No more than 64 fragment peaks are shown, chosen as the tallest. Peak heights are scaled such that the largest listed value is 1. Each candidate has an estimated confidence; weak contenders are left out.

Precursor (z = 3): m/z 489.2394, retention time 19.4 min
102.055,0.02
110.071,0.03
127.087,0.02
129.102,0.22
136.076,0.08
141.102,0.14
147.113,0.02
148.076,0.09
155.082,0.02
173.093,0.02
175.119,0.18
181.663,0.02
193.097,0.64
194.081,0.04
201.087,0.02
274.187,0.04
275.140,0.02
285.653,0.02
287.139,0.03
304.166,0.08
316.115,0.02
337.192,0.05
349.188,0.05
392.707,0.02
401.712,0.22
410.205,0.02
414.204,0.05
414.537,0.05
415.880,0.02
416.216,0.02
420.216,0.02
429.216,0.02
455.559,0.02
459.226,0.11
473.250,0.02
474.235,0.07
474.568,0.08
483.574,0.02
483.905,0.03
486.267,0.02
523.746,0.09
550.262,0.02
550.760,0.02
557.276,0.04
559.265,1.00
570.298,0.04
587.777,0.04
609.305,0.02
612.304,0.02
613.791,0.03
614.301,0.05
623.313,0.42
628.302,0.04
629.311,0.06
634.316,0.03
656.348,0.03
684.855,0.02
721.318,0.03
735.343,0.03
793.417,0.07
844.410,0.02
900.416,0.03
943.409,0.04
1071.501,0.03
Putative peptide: (+57.02)-YKAEDEVQRDR, very likely
Formula: C60H96N20O23
Monoisotopic mass: 1464.6957 Da
Share of listed intensity explained: 66%
Backbone bonds with an ion: 7 of 10
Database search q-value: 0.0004
Ions assigned: y(1) 175.119, y(5)^2+ 337.192, y(6)^2+ 401.712, y(7)^2+ 459.226, y(8)^2+ 523.746, y(9)^2+ 559.265, y(10)^2+ 623.313, y(10)^3+ 415.880, b(2) 349.188, b(4)^2+ 275.140, y(3)-17 429.216, y(4)-17 557.276, y(5)-17 656.348, y(6)-18^2+ 392.707, y(7)-17 900.416, y(9)-18^2+ 550.262, y(10)-18^2+ 614.301, a(1) 193.097, internal-AE-28 173.093, internal-AE 201.087, internal-AED 316.115, immonium E 102.055, immonium Y 136.076, y(10)^3+ isotope 416.216, y(9)-18^2+ isotope 550.760

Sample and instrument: The sample was sourced from Mus musculus. Experimental condition: material: keratinocytes; genotype: Cre-inducible TurboID-MAP3K1 transgenic. The digestion used trypsin. Run on Orbitrap Eclipse, fragmented with HCD.